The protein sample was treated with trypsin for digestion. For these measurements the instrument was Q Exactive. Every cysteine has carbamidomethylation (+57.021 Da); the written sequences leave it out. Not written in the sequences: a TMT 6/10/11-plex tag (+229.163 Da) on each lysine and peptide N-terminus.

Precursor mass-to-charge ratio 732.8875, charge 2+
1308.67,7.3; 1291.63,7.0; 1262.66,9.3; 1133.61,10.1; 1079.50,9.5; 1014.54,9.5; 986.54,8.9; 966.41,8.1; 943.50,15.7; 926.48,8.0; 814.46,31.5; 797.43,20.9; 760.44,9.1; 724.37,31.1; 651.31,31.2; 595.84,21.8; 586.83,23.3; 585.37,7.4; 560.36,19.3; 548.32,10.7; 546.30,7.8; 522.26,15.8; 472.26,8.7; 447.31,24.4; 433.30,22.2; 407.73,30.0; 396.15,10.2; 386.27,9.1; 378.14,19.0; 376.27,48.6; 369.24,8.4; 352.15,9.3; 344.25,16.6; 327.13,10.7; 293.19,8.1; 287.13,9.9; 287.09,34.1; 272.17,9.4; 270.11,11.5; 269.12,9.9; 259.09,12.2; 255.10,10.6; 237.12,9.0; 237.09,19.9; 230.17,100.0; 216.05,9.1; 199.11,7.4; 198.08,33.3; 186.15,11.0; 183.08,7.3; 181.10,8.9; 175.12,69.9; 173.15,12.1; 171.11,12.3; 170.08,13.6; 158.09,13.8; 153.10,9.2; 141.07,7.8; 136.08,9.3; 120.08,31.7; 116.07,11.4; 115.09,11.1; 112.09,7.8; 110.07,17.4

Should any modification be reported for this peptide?
Yes, it bears deamidation on Q9.

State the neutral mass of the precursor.
Using (m/z − 1.00728) × 2, the mass is 1463.760 Da.

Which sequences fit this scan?
RLAEDEAFQ(deam)R
Chance of being right: 99%
Alternative assignments: none close

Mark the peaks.
230.17 -> intact tag | 175.12 -> y1 | 120.08 -> immonium F | 814.46 -> b5 | 651.31 -> y5 | 724.37 -> precursor-NH3 2+ | 407.73 -> b5 2+ | 797.43 -> b5-NH3 | 522.26 -> y4 | 943.50 -> b6 | 158.09 -> y1-NH3 | 287.13 -> y2-NH3 | 1079.50 -> y9 | 1014.54 -> b7 | 386.27 -> b1 | 986.54 -> a7 | 472.26 -> b6 2+ | 966.41 -> y8 | 926.48 -> b6-NH3 | 112.09 -> immonium R-NH3

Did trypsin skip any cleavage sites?
Uncut after R1; total 1.

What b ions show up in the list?
b1, b5, b6 and b7.